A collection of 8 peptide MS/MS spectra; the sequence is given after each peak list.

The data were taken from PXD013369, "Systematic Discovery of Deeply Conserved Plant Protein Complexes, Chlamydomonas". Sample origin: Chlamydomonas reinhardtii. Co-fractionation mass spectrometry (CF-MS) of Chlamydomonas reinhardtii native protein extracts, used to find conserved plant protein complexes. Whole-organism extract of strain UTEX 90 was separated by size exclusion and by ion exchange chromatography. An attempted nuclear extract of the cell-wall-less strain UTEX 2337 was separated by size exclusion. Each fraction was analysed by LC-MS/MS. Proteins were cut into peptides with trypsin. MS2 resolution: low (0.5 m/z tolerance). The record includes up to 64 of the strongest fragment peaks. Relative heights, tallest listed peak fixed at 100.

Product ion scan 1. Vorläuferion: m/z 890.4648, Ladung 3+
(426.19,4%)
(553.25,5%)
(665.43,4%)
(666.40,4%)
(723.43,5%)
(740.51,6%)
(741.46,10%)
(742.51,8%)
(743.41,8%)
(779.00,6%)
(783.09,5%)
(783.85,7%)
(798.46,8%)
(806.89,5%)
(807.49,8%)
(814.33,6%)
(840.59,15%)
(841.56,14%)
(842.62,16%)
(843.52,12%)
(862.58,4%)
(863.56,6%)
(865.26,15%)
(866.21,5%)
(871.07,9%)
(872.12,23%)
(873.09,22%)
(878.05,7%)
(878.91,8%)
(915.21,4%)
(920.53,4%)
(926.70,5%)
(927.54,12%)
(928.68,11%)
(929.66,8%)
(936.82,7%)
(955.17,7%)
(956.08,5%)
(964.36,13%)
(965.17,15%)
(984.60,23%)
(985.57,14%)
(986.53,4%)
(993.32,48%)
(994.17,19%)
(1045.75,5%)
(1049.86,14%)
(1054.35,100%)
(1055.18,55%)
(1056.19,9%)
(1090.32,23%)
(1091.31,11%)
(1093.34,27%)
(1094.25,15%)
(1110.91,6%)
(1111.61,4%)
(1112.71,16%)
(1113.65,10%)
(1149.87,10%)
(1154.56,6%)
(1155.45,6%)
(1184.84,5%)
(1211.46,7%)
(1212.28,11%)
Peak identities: 426.19 = b5, 723.43 = b8-H2O, 741.46 = b8, 798.46 = b9, 806.89 = b21 2+, 840.59 = y8, 842.62 = b22 2+, 871.07 = b23 2+, 927.54 = y9, 964.36 = y24 2+, 984.60 = y10, 985.57 = y10 iso1, 1054.35 = b27-H2O 2+, 1112.71 = y12, 1113.65 = y12 iso1
Leading candidate: GAALLSEVGGGDSGGGAGAAGAGSPISLALAR at M+2
Confidence: fairly confident, 90%
Close rivals: n/a

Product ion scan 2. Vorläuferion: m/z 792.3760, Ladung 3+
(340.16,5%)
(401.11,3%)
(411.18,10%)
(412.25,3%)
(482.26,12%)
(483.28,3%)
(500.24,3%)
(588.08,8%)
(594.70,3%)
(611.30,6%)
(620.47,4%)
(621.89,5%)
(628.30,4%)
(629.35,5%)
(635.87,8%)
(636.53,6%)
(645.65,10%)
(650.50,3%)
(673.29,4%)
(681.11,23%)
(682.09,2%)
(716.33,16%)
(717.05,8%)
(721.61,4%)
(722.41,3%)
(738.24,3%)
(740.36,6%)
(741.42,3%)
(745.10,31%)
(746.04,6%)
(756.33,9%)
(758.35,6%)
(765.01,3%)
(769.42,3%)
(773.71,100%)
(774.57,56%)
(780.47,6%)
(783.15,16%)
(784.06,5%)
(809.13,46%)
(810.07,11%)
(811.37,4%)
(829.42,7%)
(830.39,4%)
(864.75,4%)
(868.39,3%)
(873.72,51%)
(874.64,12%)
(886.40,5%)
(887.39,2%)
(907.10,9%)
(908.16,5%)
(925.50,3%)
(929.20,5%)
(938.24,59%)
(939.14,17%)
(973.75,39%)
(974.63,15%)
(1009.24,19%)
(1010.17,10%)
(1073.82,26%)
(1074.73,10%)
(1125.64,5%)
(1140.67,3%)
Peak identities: 340.16 = b3-H2O, 411.18 = b4-H2O, 412.25 = b4-H2O iso1, 482.26 = b5-H2O, 483.28 = b5-H2O iso1, 500.24 = b5, 611.30 = b6-H2O, 645.65 = y13 2+, 681.11 = y14 2+, 716.33 = y15 2+ or y23 3+, 740.36 = b7-H2O, 741.42 = b7-H2O iso1, 745.10 = y16 2+, 758.35 = b7, 773.71 = y17 2+, 809.13 = y18 2+, 811.37 = b8-H2O, 829.42 = b8, 830.39 = b8 iso1, 868.39 = b9-H2O, 873.72 = y19 2+, 886.40 = b9, 887.39 = b9 iso1, 938.24 = y20 2+, 973.75 = y21 2+, 1009.24 = y22 2+, 1073.82 = y23 2+
Leading candidate: EVEAAEEAGGAADGGTQAAASEVKR at M+1
Confidence: confident, 99%
Close rivals: n/a

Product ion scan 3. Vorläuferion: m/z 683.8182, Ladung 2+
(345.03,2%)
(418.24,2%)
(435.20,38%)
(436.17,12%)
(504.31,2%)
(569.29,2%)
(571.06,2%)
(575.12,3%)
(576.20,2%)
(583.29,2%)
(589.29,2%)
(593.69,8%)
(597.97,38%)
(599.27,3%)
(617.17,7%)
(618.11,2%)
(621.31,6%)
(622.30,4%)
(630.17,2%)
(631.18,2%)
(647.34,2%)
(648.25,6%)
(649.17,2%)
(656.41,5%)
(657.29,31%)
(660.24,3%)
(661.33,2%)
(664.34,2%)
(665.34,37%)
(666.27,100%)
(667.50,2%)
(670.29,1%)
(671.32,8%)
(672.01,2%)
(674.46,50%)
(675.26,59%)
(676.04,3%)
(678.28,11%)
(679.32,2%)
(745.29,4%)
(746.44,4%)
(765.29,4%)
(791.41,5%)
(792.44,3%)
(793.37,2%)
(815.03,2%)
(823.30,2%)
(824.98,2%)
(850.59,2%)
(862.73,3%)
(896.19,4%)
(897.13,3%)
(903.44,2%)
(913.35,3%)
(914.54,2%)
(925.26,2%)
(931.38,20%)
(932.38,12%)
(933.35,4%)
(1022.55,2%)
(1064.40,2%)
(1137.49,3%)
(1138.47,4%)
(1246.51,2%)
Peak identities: 435.20 = y3, 436.17 = y3 iso1, 575.12 = b5, 621.31 = y4, 671.32 = b6-NH3, 674.46 = precursor-H2O 2+, 675.26 = precursor-NH3 2+, 678.28 = y5, 679.32 = y5 iso1, 745.29 = b7, 791.41 = y6, 792.44 = y6 iso1, 913.35 = b8-H2O, 914.54 = b8-H2O iso1, 931.38 = b8, 932.38 = b8 iso1, 1137.49 = y9
Leading candidate: VEDC(cam)AIGWPYR at M+1
Confidence: confident, 99%
Close rivals: n/a

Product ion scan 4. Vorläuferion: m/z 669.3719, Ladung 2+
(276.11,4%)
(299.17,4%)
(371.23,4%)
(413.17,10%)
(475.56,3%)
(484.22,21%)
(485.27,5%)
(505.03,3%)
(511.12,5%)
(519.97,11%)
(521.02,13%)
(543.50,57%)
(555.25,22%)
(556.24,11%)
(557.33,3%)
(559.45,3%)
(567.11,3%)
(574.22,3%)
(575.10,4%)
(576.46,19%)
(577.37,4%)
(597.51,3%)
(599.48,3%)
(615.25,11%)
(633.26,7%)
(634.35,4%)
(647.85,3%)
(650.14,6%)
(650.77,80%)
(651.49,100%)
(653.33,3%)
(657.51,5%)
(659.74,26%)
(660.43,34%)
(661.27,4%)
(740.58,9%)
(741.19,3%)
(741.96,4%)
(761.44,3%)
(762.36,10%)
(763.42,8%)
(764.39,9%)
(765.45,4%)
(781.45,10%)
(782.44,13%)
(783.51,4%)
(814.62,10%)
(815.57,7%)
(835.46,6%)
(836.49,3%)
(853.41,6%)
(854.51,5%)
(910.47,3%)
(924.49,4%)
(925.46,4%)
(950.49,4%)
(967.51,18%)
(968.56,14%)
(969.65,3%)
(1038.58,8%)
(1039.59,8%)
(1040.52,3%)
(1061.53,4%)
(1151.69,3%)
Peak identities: 276.11 = y2, 299.17 = b3, 413.17 = y3, 484.22 = y4, 485.27 = y4 iso1, 519.97 = y10 2+, 555.25 = y5, 576.46 = y11 2+, 659.74 = precursor-H2O 2+, 764.39 = b8-H2O or y7-NH3, 781.45 = y7, 782.44 = b8, 783.51 = b8 iso1, 835.46 = b9-H2O, 853.41 = b9, 910.47 = y8, 924.49 = b10, 950.49 = y9-NH3, 967.51 = y9, 968.56 = y9 iso1, 1038.58 = y10, 1061.53 = b11, 1151.69 = y11
Leading candidate: GQLAGELLAAHTR at M+1
Confidence: confident, 99%
Close rivals: n/a

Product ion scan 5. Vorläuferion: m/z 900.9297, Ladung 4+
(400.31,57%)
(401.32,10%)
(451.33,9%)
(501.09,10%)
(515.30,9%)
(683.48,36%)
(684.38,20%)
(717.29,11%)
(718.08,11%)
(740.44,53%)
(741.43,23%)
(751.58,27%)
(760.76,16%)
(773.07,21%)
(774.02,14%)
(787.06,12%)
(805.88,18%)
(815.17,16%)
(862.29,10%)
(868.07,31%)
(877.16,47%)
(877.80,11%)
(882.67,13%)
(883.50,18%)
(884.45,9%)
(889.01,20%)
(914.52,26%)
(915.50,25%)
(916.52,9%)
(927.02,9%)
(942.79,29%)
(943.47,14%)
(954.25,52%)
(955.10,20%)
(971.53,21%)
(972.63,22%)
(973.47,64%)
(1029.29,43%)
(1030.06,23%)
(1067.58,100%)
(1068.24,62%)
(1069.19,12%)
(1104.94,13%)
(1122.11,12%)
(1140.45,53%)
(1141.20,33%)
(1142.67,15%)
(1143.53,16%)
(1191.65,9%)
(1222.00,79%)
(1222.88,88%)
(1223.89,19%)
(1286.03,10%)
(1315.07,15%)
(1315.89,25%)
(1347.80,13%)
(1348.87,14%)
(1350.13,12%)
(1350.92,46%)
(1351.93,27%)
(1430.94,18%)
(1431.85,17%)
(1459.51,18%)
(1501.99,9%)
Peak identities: 400.31 = y3, 401.32 = y3 iso1, 515.30 = y4, 683.48 = y6, 684.38 = y6 iso1, 740.44 = y7, 741.43 = y7 iso1, 760.76 = b22 3+ or y14 2+, 815.17 = b15 2+ or b23 3+, 877.16 = b24 3+, 883.50 = b16 2+ or y8-NH3, 954.25 = b26 3+, 971.53 = y9, 1029.29 = b29 3+, 1067.58 = b30 3+, 1104.94 = b21 2+, 1140.45 = b22 2+, 1222.00 = b23 2+, 1315.07 = b24 2+, 1347.80 = b12, 1350.13 = b25 2+, 1350.92 = y25 2+
Leading candidate: LLHLGVEHGYLDPSPHNEAGAAYWAC(cam)GPADPQR at M+2
Confidence: fairly confident, 85%
Close rivals: LLHLGVEHGYLDPSPHN(deam)EAGAAYWAC(cam)GPADPQR at M+1 (doubtful, 15%)

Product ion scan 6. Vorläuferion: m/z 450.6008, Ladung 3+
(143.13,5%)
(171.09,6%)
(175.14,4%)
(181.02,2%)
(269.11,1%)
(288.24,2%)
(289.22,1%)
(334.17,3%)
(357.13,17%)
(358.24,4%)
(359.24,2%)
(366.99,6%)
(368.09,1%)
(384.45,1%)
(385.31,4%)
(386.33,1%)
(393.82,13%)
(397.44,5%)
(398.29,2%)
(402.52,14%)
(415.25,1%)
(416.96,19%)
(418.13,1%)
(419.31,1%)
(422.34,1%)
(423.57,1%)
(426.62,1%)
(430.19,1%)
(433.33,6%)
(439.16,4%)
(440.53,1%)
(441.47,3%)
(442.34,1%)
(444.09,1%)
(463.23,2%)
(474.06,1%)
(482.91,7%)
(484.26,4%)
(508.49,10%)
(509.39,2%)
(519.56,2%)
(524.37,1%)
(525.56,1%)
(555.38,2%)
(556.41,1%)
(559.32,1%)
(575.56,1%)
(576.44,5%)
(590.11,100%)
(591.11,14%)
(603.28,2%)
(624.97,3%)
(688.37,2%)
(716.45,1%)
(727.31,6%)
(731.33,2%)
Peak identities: 143.13 = a2, 171.09 = b2, 175.14 = y1, 334.17 = b3, 366.99 = y6 2+, 385.31 = b8-H2O 2+, 393.82 = y10 3+ or y7-NH3 2+, 402.52 = y7 2+, 508.49 = y9 2+, 590.11 = y10 2+
Leading candidate: AVYLVAVAHHLR at M+1
Confidence: confident, 99%
Close rivals: n/a

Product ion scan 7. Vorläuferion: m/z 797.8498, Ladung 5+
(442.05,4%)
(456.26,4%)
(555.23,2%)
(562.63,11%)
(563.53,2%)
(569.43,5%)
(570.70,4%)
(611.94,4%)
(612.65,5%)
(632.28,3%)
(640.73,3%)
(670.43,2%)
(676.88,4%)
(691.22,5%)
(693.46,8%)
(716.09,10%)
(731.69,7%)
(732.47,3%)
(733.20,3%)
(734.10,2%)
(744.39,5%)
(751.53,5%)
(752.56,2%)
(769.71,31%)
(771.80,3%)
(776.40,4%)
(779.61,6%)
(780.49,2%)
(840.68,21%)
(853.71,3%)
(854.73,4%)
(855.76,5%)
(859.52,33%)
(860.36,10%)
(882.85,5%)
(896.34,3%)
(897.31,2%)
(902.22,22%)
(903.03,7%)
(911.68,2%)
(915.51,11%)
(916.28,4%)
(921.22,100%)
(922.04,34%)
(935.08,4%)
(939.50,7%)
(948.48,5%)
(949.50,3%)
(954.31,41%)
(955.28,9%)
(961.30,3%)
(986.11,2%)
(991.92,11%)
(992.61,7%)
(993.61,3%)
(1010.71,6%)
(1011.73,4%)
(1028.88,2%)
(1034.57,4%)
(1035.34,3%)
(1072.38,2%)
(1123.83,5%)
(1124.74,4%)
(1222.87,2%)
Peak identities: 456.26 = b4, 562.63 = b10 2+, 569.43 = b5, 670.43 = b6, 693.46 = y19 3+, 751.53 = b7-H2O, 859.52 = y24 3+, 902.22 = y25 3+, 921.22 = y26 3+, 939.50 = y8, 991.92 = y28 3+, 1010.71 = b9, 1011.73 = b9 iso1, 1123.83 = b10, 1124.74 = b10 iso1, 1222.87 = b11
Leading candidate: TQLLLTVLQLVGQGNVLDRPNPGIAPVHVSYDNTLVK at M+3
Confidence: fairly confident, 85%
Close rivals: n/a

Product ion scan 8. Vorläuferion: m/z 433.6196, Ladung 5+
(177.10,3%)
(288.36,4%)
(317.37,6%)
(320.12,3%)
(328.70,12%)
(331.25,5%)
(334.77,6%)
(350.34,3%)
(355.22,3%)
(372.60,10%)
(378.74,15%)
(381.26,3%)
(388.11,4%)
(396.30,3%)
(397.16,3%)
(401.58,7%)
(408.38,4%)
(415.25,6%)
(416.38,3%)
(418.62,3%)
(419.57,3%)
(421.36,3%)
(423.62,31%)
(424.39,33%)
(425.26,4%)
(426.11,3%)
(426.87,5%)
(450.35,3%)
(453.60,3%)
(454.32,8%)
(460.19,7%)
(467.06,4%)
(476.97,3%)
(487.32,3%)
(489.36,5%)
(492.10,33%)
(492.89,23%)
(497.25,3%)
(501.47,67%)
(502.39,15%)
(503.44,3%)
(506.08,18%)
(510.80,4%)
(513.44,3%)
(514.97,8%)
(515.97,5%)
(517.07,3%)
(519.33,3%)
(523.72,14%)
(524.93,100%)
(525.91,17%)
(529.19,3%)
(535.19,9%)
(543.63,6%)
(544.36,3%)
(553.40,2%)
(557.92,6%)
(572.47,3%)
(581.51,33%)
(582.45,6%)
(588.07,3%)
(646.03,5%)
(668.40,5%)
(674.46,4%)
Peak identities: 355.22 = y3, 372.60 = y10 3+, 454.32 = y4, 501.47 = y9 2+, 524.93 = b11 2+, 535.19 = y5-H2O, 553.40 = y5, 581.51 = b12 2+, 668.40 = y6
Leading candidate: AANPGKHDADALEGFDVVAHK at M+2
Confidence: confident, 99%
Close rivals: n/a